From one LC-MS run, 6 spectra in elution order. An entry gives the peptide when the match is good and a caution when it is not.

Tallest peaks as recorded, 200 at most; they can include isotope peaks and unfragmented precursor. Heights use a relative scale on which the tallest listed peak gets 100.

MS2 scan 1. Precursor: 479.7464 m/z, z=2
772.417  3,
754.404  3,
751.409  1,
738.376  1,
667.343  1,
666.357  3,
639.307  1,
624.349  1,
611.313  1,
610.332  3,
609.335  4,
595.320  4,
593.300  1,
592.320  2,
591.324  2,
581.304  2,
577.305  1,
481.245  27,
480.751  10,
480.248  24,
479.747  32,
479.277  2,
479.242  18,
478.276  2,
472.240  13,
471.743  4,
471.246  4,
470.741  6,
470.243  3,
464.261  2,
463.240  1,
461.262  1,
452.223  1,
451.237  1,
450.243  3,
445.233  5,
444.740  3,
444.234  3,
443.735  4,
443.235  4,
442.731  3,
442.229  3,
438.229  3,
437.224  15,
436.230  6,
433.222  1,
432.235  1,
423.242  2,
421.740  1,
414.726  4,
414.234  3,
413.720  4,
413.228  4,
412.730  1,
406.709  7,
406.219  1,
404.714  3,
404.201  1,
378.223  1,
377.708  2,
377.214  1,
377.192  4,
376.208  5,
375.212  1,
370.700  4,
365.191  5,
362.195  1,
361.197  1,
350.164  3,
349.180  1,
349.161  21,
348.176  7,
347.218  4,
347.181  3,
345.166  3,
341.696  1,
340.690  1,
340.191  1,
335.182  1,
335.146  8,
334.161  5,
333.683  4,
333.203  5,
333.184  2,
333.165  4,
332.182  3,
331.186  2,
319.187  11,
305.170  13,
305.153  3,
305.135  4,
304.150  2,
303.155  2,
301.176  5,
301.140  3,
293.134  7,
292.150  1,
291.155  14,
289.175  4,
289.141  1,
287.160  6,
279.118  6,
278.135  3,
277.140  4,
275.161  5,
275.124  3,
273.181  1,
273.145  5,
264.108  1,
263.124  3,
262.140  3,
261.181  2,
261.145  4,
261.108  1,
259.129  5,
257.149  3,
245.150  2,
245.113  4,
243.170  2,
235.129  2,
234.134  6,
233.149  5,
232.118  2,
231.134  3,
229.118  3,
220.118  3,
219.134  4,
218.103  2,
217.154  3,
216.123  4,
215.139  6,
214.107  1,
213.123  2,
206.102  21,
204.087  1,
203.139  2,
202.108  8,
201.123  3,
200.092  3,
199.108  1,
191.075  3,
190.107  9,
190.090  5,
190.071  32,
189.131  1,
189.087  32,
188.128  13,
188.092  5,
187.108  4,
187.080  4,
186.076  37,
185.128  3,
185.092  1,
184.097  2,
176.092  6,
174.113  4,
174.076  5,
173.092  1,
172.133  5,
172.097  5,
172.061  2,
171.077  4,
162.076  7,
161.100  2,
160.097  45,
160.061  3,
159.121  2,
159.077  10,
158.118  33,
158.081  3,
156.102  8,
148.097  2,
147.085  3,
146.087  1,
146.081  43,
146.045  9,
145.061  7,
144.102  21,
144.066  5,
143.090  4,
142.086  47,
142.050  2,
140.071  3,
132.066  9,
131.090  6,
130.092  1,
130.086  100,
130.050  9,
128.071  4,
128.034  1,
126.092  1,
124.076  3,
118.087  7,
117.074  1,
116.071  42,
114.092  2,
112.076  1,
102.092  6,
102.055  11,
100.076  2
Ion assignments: no assignments
Peptide call: unknown

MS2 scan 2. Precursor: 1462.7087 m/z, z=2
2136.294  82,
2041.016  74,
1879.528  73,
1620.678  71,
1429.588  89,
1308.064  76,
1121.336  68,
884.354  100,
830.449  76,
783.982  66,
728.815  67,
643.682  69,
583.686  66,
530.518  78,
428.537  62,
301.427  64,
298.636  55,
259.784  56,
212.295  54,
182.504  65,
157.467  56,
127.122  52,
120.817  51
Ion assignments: no assignments
Peptide call: no reliable match

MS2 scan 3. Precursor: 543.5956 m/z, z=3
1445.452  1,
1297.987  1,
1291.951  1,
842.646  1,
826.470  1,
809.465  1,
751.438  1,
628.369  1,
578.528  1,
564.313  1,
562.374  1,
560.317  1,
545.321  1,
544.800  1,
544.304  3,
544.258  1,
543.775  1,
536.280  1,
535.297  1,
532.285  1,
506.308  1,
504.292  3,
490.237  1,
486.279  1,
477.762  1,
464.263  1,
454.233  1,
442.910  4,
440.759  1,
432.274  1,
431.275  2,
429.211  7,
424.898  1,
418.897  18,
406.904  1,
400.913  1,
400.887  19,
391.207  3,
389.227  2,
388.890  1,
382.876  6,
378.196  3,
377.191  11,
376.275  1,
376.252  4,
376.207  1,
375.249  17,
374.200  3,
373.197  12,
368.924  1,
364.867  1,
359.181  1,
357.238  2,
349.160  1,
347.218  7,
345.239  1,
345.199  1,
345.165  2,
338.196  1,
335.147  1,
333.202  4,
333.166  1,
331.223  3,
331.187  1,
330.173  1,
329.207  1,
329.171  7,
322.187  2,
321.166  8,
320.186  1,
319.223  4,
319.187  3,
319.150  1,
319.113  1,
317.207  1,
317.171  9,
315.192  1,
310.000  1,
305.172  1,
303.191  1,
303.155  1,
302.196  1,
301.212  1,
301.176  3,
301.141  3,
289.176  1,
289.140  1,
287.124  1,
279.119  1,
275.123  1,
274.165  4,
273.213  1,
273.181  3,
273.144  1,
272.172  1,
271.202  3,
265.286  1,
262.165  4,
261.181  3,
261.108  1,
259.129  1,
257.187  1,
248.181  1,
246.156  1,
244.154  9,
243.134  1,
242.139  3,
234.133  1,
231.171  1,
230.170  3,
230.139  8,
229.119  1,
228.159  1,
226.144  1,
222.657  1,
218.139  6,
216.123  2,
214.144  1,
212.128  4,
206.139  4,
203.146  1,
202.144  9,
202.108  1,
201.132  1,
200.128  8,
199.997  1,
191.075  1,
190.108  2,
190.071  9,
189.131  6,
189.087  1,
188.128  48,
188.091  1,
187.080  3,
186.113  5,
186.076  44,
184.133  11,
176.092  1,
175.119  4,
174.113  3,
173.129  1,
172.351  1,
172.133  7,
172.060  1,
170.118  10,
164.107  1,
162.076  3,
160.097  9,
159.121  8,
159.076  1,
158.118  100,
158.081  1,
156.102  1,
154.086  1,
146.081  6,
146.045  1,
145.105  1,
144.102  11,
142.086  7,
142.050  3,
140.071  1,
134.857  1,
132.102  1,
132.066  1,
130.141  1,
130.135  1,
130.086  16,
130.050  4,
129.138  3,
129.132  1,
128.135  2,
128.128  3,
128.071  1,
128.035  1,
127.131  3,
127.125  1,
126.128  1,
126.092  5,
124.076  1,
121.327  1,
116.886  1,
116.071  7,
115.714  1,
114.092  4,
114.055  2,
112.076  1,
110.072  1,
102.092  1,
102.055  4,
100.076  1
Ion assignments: no assignments
Peptide call: unidentified

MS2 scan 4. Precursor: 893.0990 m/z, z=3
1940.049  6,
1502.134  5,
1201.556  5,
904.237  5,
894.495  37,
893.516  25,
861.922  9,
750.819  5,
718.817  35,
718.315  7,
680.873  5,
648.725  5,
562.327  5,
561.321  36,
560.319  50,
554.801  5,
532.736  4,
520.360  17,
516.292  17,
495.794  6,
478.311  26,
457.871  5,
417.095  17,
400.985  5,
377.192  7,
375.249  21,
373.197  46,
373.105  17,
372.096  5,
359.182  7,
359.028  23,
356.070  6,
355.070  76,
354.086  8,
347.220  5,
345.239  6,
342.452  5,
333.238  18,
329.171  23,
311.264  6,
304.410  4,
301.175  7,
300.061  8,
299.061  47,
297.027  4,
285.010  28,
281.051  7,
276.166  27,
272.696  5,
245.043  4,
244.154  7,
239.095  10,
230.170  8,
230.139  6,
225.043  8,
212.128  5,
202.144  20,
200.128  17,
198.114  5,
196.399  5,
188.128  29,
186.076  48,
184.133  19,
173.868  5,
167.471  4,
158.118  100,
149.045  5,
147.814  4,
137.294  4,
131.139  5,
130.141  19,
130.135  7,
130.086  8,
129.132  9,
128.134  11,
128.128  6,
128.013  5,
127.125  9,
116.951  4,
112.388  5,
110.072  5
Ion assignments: no assignments
Peptide call: no confident match

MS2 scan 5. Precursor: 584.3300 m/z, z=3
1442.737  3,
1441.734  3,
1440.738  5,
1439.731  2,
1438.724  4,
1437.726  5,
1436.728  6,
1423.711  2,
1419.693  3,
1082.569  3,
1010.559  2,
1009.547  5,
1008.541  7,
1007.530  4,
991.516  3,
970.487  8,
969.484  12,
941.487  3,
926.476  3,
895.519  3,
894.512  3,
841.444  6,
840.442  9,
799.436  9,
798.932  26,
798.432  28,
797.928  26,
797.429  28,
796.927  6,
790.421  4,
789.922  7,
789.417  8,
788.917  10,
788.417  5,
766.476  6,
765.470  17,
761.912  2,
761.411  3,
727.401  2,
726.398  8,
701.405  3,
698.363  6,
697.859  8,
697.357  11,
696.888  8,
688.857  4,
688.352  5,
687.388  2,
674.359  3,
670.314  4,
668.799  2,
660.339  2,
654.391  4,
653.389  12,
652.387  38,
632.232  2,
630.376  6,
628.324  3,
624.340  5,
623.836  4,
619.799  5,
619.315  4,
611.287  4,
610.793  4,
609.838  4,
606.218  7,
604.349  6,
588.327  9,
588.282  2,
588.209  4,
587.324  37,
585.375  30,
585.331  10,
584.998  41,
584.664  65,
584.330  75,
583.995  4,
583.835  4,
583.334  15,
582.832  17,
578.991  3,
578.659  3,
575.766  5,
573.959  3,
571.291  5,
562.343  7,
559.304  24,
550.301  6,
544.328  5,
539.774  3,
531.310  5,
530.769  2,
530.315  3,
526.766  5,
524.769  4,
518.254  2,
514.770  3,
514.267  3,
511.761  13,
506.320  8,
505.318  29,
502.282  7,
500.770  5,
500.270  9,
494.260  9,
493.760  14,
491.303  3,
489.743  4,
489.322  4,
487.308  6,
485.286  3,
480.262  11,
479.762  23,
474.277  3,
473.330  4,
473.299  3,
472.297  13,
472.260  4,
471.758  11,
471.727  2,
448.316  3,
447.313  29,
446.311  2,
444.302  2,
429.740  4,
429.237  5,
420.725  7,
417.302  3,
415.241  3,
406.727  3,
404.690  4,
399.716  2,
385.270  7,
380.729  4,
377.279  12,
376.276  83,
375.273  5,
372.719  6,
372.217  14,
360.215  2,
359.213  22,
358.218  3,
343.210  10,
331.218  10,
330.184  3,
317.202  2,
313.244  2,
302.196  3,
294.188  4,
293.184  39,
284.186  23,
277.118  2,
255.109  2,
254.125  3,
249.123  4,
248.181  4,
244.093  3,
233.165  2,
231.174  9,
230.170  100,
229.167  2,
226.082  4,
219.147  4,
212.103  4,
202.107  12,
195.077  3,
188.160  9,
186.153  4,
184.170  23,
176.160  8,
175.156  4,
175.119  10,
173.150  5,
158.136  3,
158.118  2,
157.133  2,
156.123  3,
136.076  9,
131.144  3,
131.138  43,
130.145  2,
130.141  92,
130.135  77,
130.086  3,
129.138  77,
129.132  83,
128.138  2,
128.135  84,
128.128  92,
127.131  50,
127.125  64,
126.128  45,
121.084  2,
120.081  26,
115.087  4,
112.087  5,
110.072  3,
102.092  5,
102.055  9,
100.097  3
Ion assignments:
  230.17 whole tag
  128.13 reporter
  130.14 reporter
  128.14 reporter
  129.13 reporter
  376.28 y(1)
  129.14 reporter
  130.14 reporter
  584.33 precursor+++
  584.66 precursor+++ isotope
  127.13 reporter
  127.13 reporter
  126.13 reporter
  131.14 reporter
  585.00 precursor+++ 2nd isotope
  652.39 y(3)
  587.32 b(3)
  505.32 y(2)
  120.08 Imm-F
  359.21 b(1)
  765.47 y(4)
  493.76 b(6)++
  372.22 b(4)++
  472.30 b(2)
  653.39 y(3) isotope
  377.28 y(1) isotope
  969.48 b(6)-NH3
  331.22 a(1)
  585.33 precursor+++ 3rd isotope
  588.33 b(3) isotope
  231.17 whole tag isotope
  494.26 b(6)++ isotope
  840.44 b(5)-NH3
  102.06 Imm-E
  506.32 y(2) isotope
  696.89 y(9)++
  970.49 b(6)-NH3 isotope
  726.40 b(4)-NH3
  420.73 b(5)-NH3++
  550.30 b(7)++
  487.31 y(2)-H2O
  841.44 b(5)-NH3 isotope
  766.48 y(4) isotope
  372.72 b(4)++ isotope
  429.24 b(5)++
  112.09 Imm-R-NH3
  688.35 b(9)++
  624.34 b(8)++ isotope
  623.84 b(8)++
  688.86 b(9)++ isotope
  654.39 y(3) 2nd isotope
  429.74 b(5)++ isotope
  578.99 precursor-NH3+++ isotope
  473.30 b(2) isotope
  578.66 precursor-NH3+++
  894.51 y(5)
  131.14 reporter
  895.52 y(5) isotope
  1082.57 b(7)-NH3
  128.14 reporter
  727.40 b(4)-NH3 isotope
  360.22 b(1) isotope
  121.08 Imm-F isotope
  444.30 a(2)
  130.15 reporter
Peptide call: [+229.1629]-ELDRNELFEK[+229.1629] - 99%
Chemical formula: C72[13C]8H129N17[15N]2O24
Calculated monoisotopic mass: 1749.9667 Da
Residues whose order the peaks leave open: none

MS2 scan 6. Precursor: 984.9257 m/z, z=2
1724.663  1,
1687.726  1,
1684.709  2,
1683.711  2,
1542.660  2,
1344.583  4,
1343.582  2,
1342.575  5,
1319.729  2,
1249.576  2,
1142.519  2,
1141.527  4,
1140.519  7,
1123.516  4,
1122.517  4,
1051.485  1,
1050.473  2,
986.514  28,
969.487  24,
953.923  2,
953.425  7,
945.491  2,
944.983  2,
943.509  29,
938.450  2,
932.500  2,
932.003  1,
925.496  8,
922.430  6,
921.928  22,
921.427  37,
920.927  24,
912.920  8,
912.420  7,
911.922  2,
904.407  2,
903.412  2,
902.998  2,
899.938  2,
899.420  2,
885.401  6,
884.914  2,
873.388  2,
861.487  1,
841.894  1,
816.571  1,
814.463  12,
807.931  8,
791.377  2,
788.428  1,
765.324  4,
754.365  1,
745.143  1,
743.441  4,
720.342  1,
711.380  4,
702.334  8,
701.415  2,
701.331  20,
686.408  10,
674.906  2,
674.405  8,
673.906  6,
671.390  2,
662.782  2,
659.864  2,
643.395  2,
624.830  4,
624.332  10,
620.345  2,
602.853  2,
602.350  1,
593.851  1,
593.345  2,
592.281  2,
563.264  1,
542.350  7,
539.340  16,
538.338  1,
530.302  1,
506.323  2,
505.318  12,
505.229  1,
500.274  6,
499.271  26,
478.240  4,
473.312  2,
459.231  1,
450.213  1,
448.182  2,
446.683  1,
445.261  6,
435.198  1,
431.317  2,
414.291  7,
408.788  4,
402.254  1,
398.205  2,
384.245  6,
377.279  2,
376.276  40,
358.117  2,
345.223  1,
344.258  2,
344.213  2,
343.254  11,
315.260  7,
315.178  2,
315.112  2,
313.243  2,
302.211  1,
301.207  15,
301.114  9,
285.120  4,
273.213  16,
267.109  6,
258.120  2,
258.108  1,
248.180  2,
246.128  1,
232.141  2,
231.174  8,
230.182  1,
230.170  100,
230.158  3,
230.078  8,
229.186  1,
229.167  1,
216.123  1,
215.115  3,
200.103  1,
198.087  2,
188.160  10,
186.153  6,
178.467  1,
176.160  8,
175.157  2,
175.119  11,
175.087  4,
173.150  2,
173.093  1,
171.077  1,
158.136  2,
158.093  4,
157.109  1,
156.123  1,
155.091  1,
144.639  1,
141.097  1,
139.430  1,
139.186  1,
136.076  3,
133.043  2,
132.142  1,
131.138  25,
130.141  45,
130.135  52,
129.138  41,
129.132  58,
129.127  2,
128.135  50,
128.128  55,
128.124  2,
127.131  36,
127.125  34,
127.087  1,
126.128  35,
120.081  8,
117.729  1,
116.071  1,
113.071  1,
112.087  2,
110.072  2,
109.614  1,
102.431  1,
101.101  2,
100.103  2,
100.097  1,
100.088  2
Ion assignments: no assignments
Peptide call: unassigned

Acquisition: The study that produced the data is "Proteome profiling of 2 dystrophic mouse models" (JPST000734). Origin (species): Mus musculus. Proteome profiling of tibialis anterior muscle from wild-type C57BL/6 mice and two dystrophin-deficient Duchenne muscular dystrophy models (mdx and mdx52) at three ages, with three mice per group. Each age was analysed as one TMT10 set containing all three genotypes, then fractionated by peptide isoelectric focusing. Muscle cryosections lysed in SDS, filter-aided digestion with trypsin, TMT10plex labelling, IPG-IEF pH 3.7-4.9 peptide fractionation; nanoLC C18 with DMSO/formic acid gradient, Q Exactive data-dependent top-5 HCD. Conditions of this sample: strain: C57BL/6 background; material: tibialis anterior muscle; health: mixed: healthy and Duchenne muscular dystrophy models; time: 16 weeks of age; multiplexed genotypes: wild type, mdx, mdx52 (3 mice each); fraction: IEF fraction 21. For digestion, trypsin was used. Instrument and fragmentation method: Q Exactive, HCD.